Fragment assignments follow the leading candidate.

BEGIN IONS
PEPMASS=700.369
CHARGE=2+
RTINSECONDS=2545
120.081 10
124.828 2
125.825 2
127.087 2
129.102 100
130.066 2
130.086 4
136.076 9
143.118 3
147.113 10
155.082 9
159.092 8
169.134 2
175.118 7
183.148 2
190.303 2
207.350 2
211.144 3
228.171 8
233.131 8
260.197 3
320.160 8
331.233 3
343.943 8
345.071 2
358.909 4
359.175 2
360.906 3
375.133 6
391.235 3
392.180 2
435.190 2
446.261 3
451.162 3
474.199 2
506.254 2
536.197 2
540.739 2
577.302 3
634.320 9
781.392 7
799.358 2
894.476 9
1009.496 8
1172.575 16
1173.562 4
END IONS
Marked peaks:
y1: 147.113
y2: 260.197
y3: 331.233
y4: 446.261
y5: 577.302
y6: 634.320
y7: 781.392
y8: 894.476
y9: 1009.496
y10: 1172.575
b2: 228.171
b3: 391.235
b4: 506.254
y1-H2O: 129.102
y1-NH3: 130.086
b2-NH3: 211.144
int(GMDA): 375.133
int(YDL): 392.180
int(FGMD): 451.162
immonium F: 120.081
immonium Y: 136.076
Leading candidate: VKYDLFGMDALK (99%)
Theoretical neutral mass: 1398.7217 Da
Intensity explained: 71%
Neutral mass: 1398.723 Da

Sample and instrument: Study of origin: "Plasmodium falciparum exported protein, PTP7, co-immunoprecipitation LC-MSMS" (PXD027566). Material from Plasmodium falciparum 3D7 was analysed. Conditions of this sample: material: infected red blood cells, mid-trophozoite stage; genotype: PTP7-GFP endogenous tag; treatment: GFP-Trap pull-down of PTP7-GFP; time: mid-trophozoite stage; medium: RPMI 1640 with human serum and AlbuMAX II, human red blood cells; extract: co-immunoprecipitation eluate (GFP-Trap). Enzyme used for proteolysis: trypsin. MS/MS acquired on Q Exactive HF.